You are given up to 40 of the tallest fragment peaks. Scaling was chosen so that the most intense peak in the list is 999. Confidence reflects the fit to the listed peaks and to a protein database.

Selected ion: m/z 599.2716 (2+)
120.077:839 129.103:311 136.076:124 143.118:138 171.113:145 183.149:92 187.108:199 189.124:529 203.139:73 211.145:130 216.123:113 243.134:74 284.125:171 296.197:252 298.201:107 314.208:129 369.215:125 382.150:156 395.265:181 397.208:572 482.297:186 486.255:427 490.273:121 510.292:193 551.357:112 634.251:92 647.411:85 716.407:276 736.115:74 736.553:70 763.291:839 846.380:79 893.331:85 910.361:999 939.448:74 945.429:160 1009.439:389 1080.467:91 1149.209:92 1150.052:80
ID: KM(+15.99)DENEFVAV
Chance of being right: 99%
Matched intensity: 39%
Cleavages seen: 5 of 9
Peak assignments:
120.077 839 ?
129.103 311 ?
136.076 124 ?
143.118 138 ?
171.113 145 y2-H2O
183.149 92 ?
187.108 199 ?
189.124 529 y2
203.139 73 ?
211.145 130 ?
216.123 113 ?
243.134 74 ?
284.125 171 ?
296.197 252 ?
298.201 107 ?
314.208 129 ?
369.215 125 ?
382.150 156 b6++
395.265 181 ?
397.208 572 ?
482.297 186 ?
486.255 427 ?
490.273 121 ?
510.292 193 ?
551.357 112 ?
634.251 92 b5
647.411 85 ?
716.407 276 ?
736.115 74 ?
736.553 70 ?
763.291 839 b6
846.380 79 ?
893.331 85 b7-NH3
910.361 999 b7
939.448 74 ?
945.429 160 b8-CH4SO
1009.439 389 b8
1080.467 91 b9
1149.209 92 ?
1150.052 80 ?

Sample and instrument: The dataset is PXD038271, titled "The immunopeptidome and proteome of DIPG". Organism: Homo sapiens. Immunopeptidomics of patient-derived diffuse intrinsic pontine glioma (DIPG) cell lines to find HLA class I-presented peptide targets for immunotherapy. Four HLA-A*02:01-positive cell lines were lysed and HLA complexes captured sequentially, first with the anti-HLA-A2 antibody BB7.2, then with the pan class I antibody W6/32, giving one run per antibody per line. The sample: strain: SU-DIPG35; material: cultured cells; health: diffuse intrinsic pontine glioma; medium: tumor stem medium; extract: HLA-A2 peptide pull-down (BB7.2); method: Q Exactive Plus, nanoLC-MS/MS DDA. No protease was used to prepare these peptides.